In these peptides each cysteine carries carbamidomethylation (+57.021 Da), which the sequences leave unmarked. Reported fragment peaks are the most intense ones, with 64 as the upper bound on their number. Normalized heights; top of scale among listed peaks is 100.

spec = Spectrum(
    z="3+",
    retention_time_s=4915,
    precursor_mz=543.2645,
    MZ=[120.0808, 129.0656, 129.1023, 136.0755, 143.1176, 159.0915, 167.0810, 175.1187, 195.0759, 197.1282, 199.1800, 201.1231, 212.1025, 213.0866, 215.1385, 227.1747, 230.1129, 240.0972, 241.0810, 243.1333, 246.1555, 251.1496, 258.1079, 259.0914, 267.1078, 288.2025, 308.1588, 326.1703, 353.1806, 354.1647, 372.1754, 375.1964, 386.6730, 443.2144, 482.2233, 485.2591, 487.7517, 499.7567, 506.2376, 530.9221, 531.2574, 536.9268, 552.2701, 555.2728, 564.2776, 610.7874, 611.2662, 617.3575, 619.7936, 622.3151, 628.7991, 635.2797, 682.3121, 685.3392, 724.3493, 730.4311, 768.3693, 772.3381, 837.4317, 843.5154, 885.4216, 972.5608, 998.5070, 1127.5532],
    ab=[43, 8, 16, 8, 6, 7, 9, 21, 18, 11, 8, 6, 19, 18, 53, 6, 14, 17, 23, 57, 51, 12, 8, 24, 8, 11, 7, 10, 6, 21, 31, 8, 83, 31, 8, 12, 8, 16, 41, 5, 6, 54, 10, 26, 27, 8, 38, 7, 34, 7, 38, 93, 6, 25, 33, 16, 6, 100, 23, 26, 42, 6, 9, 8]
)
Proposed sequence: QELEEILHEMEAR as its M+1 isotope, 0.90
Formula: C68H111N19O25S
Share of listed intensity explained: 80%
Backbone bonds with an ion: 11 of 12
Organism: Homo sapiens
Measured neutral mass: 1626.772 Da (M+1 peak)
Stretches of unproven order: Q1-E2
Matched peaks:
m/z 175.1187: y1
m/z 199.1800: internal IL-CO
m/z 215.1385: internal EL-CO
m/z 227.1747: internal IL
m/z 230.1129: a2
m/z 240.0972: b2-H2O
m/z 241.0810: b2-NH3
m/z 243.1333: internal EL
m/z 246.1555: y2
m/z 251.1496: internal LH
m/z 258.1079: b2
m/z 259.0914: internal EE
m/z 267.1078: internal HE
m/z 353.1806: b3-H2O
m/z 354.1647: b3-NH3
m/z 372.1754: internal ELE
m/z 375.1964: y3
m/z 386.6730: y6++
m/z 443.2144: y7++
m/z 482.2233: b4-H2O
m/z 485.2591: internal LEEI
m/z 487.7517: b8-H2O++
m/z 499.7567: y8++
m/z 506.2376: y4
m/z 536.9268: precursor-H2O+++
m/z 552.2701: b9-H2O++
m/z 555.2728: y9-H2O++
m/z 564.2776: y9++
m/z 611.2662: b5-H2O
m/z 619.7936: y10-H2O++
m/z 628.7991: y10++
m/z 635.2797: y5
m/z 682.3121: b11-H2O++
m/z 685.3392: y11++
m/z 724.3493: b6-H2O
m/z 772.3381: y6
m/z 837.4317: b7-H2O
m/z 885.4216: y7
m/z 998.5070: y8
m/z 1127.5532: y9

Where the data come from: Material from Homo sapiens was analysed. The sample: material: lung tissue; clinical group: adjacent non-malignant lung tissue; method: nanoLC-MS/MS, Q Exactive Plus, data-dependent, label-free. Protease for the digest: trypsin. The fragments were produced by HCD.